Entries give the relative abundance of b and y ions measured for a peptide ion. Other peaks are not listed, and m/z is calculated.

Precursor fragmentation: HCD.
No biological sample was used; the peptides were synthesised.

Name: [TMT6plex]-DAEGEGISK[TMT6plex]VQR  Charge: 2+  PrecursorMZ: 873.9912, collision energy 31
175.119 -> 25 = y1; 345.197 -> 33 = b1; 508.824 -> 11 = y7(2+); 545.277 -> 34 = b3; 601.856 -> 20 = y9(2+)
673.372 -> 7 = b9(2+); 701.896 -> 100 = y11(2+); 731.341 -> 30 = b5; 786.935 -> 22 = b11(2+); 846.536 -> 14 = y5
901.446 -> 14 = b7; 1016.641 -> 41 = y7; 1145.684 -> 7 = y8; 1202.705 -> 47 = y9; 1331.748 -> 17 = y10
1402.785 -> 46 = y11; 1572.863 -> 33 = b11

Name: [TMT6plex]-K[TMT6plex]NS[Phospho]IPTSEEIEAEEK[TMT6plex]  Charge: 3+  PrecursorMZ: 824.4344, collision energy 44
294.218 -> 33 = b1(2+); 351.239 -> 36 = b2(2+); 376.276 -> 100 = y1; 505.318 -> 54 = y2; 587.428 -> 29 = b1
634.361 -> 28 = y3; 701.471 -> 33 = b2; 705.398 -> 50 = y4; 834.441 -> 33 = y5; 947.525 -> 11 = y6
1076.567 -> 4 = y7; 1292.642 -> 3 = y9; 1490.742 -> 5 = y11

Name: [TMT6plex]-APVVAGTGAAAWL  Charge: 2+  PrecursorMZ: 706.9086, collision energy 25
318.181 -> 44 = y2; 389.218 -> 6 = y3; 460.255 -> 3 = y4; 497.328 -> 6 = b3; 596.397 -> 21 = b4
667.434 -> 21 = b5; 724.456 -> 5 = b6; 825.503 -> 11 = b7; 882.525 -> 5 = b8; 953.562 -> 11 = b9
1024.599 -> 27 = b10; 1095.636 -> 100 = b11